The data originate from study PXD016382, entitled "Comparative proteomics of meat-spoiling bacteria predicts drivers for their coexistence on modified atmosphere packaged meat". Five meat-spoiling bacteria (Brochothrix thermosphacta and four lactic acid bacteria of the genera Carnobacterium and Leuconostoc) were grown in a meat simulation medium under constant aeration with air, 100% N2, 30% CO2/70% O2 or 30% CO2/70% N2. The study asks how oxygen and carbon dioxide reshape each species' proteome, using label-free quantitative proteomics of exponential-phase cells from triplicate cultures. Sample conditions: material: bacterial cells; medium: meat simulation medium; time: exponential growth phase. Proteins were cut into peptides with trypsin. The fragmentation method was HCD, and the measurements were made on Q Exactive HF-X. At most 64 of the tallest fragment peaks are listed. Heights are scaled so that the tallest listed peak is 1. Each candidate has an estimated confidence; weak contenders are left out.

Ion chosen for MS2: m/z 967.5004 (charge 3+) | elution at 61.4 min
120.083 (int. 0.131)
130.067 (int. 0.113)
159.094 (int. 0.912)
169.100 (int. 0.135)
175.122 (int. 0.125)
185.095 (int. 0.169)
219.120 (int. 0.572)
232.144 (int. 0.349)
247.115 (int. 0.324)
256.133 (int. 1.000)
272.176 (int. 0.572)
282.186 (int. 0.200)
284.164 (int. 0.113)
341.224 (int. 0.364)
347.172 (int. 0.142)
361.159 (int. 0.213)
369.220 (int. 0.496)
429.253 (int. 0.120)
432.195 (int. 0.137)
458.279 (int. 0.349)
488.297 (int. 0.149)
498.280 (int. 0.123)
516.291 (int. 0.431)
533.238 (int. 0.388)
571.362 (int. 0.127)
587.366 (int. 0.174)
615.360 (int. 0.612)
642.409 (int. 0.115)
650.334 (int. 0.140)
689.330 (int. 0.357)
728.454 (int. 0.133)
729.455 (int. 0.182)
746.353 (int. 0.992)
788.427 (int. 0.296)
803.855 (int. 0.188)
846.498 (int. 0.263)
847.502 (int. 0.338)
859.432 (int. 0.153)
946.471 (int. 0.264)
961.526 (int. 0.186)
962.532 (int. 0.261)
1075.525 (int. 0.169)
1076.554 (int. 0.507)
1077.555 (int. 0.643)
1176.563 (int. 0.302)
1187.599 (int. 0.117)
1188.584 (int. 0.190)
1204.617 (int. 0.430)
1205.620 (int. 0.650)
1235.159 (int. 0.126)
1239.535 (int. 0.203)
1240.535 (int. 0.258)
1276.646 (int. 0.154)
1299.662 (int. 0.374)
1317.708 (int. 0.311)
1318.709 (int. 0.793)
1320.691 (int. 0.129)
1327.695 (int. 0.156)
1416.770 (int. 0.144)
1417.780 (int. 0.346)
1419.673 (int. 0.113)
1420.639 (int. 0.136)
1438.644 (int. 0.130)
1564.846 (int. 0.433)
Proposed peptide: M[Oxidation]VNAGALFAEFHALLPADEVPEKTEGK (confidence 0.60)
Observed mass: 2899.479 Da
Fragment annotation: 120.083 (imm. F); 219.120 (a2); 247.115 (b2); 361.159 (b3); 432.195 (b4); 650.334 (y12++); 788.427 (y7); 1235.159 (y23++); 1299.662 (y12); 1327.695 (y25++)